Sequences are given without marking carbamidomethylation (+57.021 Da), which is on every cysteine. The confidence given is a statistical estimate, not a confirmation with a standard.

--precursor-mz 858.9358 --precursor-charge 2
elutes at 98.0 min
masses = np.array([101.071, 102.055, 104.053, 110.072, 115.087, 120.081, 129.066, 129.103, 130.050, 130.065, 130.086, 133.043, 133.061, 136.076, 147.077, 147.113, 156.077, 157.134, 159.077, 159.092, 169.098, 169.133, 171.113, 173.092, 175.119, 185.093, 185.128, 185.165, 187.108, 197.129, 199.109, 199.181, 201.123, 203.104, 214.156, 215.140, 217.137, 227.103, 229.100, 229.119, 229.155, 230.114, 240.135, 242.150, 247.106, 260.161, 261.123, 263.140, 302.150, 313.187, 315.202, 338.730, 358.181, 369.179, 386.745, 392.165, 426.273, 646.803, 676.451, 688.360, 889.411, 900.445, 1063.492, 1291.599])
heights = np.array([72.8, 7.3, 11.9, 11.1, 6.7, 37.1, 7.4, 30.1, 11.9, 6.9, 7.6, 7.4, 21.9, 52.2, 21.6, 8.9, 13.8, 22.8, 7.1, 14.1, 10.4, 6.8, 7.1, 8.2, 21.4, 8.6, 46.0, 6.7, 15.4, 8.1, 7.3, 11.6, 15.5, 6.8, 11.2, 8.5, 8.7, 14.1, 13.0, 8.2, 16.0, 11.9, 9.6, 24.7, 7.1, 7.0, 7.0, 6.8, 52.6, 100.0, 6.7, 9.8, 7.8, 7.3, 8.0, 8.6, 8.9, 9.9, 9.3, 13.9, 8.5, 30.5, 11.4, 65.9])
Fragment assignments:
- 175.119: y1 +R
- 688.360: y6
- 900.445: y8 +PD
- 1063.492: y9 +Y
- 1291.599: y11 +PM
- 185.128: b2 +AL
- 313.187: b3 +Q
- 426.273: b4 +L
- 157.134: a2
- 392.165: int PMY
- 101.071: immonium Q
- 102.055: immonium E
- 104.053: immonium M
- 136.076: immonium Y
Interpretation: ALQLPMYPDAEELAR, secure
Mods: none
Molecular formula: C76H121N19O24S
Calculated monoisotopic mass: 1715.8553 Da
Precursor error: +1.0 ppm
Intensity explained: 44%
Cleavages seen: 7 of 14
Organism: Marchantia polymorpha
Observed mass: 1715.857 Da

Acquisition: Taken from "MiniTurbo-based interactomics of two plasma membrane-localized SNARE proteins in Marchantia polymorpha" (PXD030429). Biological source: Marchantia polymorpha. Proteins were digested with trypsin. Note that the data were acquired on Q Exactive with HCD fragmentation.